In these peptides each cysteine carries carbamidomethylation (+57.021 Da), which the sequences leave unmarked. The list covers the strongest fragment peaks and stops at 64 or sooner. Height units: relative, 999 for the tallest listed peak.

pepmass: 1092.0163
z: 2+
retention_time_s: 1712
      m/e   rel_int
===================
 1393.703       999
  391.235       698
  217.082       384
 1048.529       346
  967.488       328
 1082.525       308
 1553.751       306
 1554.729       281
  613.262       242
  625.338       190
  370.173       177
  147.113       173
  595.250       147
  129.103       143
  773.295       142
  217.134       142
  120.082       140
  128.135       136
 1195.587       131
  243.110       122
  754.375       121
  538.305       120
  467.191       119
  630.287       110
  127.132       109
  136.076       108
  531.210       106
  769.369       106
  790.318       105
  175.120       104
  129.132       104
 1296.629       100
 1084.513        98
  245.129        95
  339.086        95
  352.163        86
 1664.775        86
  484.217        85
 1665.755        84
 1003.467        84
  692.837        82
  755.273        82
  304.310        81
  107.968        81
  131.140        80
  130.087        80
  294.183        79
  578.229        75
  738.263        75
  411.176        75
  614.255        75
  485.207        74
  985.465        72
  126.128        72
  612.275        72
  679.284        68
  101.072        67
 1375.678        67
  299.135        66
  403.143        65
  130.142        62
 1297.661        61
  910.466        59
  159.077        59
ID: GTGTANQCPTIDGGVESFPFK - firm
Mods: only the fixed ones
Molecular formula: C94H143N25O33S
Matched intensity: 70%
Precursor neutral mass: 2182.018 Da
Order taken from the database: G1-T2, G3-Q7, P9-T10, G14-V15
Assignments:
- imm(Q), 101.072
- imm(F), 120.082
- y1-H2O+, 129.103
- y1-NH3+, 130.087
- y1+, 147.113
- b2+, 159.077
- internal ES, 217.082
- internal FP-CO, 217.134
- internal NQ, 243.110
- internal FP, 245.129
- y2+, 294.183
- b4-H2O+, 299.135
- b5-H2O+, 370.173
- y3+, 391.235
- internal NQC, 403.143
- b6-H2O+, 484.217
- b6-NH3+, 485.207
- y4+, 538.305
- b7-H2O+, 612.275
- b7-NH3+, 613.262
- b7-NH3+ 13C, 614.255
- y5+, 625.338
- b7+, 630.287
- y6+, 754.375
- b8-NH3+, 773.295
- b8+, 790.318
- y8+, 910.466
- y9+, 967.488
- y10+, 1082.525
- y11+, 1195.587
- y13-H2O+, 1375.678
- y13+, 1393.703
- y14+, 1553.751
- y14+ 13C, 1554.729
- y15-NH3+, 1664.775
- y15-NH3+ 13C, 1665.755

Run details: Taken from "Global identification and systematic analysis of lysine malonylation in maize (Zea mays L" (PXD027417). The origin of the sample is Zea mays. Cleaved with trypsin. Run on Q Exactive Plus, fragmented with HCD.